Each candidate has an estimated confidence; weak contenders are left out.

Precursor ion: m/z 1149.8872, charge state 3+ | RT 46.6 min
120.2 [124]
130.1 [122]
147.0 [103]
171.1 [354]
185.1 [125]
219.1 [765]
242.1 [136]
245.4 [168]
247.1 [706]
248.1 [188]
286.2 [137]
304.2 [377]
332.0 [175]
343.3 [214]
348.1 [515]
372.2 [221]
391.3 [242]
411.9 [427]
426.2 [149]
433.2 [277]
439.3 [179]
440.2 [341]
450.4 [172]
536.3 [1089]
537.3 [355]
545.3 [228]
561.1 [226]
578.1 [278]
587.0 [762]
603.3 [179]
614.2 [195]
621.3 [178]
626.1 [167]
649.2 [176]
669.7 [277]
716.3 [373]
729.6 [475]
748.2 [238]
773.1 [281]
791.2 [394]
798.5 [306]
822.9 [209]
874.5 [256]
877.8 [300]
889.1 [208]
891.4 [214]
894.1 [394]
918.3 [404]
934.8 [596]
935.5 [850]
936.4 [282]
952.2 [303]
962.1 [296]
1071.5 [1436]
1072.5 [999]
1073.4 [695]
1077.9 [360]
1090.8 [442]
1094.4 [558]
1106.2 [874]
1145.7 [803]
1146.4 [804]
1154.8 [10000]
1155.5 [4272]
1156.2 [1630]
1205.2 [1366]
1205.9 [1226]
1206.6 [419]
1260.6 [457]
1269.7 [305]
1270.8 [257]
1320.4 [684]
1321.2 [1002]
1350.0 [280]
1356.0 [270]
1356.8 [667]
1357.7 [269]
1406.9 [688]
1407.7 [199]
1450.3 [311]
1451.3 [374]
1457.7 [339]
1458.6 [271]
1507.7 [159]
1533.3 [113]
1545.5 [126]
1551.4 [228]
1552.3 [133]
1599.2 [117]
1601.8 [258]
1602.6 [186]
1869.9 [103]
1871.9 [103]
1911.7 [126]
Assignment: VFTSDSTATETPPSGTPQGETALTPEENREGIK, probability 99%
Modified residues: none
Elemental formula: C145H231N39O58
Error: +2.1 ppm
Matched intensity: 48%
Bonds covered: 13 of 32
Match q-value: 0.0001
Organism: Xenopus laevis
Measured neutral mass: 3446.640 Da
Fragment assignments:
* 1154.8 = y22^2+
* 1071.5 = y9
* 1205.2 = y23^2+
* 536.3 = y9^2+
* 1072.5 = y9 isotope
* 1106.2 = y21^2+
* 935.5 = y17^2+
* 1146.4 = y22-NH3^2+
* 1145.7 = y22-H2O^2+
* 219.1 = a2
* 587.0 = y10^2+
* 247.1 = b2
* 1320.4 = y25^2+
* 1356.8 = y12
* 348.1 = b3
* 1260.6 = y24-H2O^2+
* 716.3 = y6
* 1457.7 = y13
* 1269.7 = y24^2+
* 1458.6 = y13 isotope

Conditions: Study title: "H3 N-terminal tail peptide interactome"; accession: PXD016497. The sample originates from Xenopus laevis. Experimental condition: material: egg extract; extract: biotinylated H3.3 N-terminal tail peptide pull-down, streptavidin beads. The proteins had been digested by trypsin. Spectra from Orbitrap Fusion, fragmentation method HCD. Fragment tolerance: 0.5 m/z.